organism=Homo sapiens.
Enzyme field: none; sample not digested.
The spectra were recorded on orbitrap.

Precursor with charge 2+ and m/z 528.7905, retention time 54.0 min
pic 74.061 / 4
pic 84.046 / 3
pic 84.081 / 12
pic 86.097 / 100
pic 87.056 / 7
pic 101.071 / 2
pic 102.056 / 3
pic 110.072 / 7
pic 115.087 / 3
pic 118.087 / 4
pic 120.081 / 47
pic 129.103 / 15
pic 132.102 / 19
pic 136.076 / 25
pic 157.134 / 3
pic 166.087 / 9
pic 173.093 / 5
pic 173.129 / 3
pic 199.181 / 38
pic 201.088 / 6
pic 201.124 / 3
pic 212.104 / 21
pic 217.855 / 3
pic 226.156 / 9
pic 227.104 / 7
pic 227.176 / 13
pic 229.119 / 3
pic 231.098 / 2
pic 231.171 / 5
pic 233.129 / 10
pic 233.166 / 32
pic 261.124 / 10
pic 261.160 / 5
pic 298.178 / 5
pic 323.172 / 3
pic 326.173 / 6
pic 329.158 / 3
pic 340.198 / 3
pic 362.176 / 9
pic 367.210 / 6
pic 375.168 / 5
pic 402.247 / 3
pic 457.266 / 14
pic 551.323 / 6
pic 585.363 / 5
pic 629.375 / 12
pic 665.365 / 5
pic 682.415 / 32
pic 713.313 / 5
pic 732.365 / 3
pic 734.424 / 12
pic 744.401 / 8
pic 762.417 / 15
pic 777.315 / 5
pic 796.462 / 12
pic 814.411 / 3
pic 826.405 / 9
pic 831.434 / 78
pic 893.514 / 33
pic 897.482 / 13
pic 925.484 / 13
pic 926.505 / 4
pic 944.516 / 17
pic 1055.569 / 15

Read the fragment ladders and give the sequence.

The neutral mass of the precursor (m/z 528.7905, 2+) is 1055.566 Da.

For the y series, read from the C-terminus and start from water plus a proton (19.018):
y1 132.102: +113.084 = L/I
y2 231.171: +99.069 = V
y4 457.266: +226.095 = possibly E + P (order not shown)
y5 585.363: +128.097 = K
y6 682.415: +97.052 = P
y7 796.462: +114.047 = N
y8 893.514: +97.052 = P
Gap between the last y ion and the whole peptide (MH+): 163.06 = Y

b fragments, read from the N-terminus, starting with one proton (1.007):
b2 261.124: +260.117 = possibly L/I + M(+15.99), or P + Y (order not shown)
b3 375.168: +114.044 = N
b? 826.405: +451.237 = an open gap
b? 925.484: +99.079 = V
Last b ion to whole peptide (MH+, less water): 113.08 = L/I

Reading, N- to C-terminus: YPNPK{226.095}VL (unresolved stretches are given as masses). Each L may be isoleucine.

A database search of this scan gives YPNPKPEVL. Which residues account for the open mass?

The gap of 226.095 is PE, calculated 226.095.
Total: 1055.565 Da calculated, 1055.566 Da from the precursor.

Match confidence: very high, 99%
Peak annotations: immonium E-H2O at 84.046 | immonium K-NH3 at 84.081 | immonium L/I at 86.097 | immonium N at 87.056 | immonium E at 102.056 | y1 at 132.102 | immonium Y at 136.076 | y2 at 231.171 | a2 at 233.129 | b2 at 261.124 | int(PEV) at 326.173 | int(NPK) at 340.198 | b3 at 375.168 | y4 at 457.266 | int(PKPEV) at 551.323 | y5 at 585.363 | y6 at 682.415 | y7 at 796.462 | b7 at 826.405 | y8 at 893.514 | a8 at 897.482 | b8 at 925.484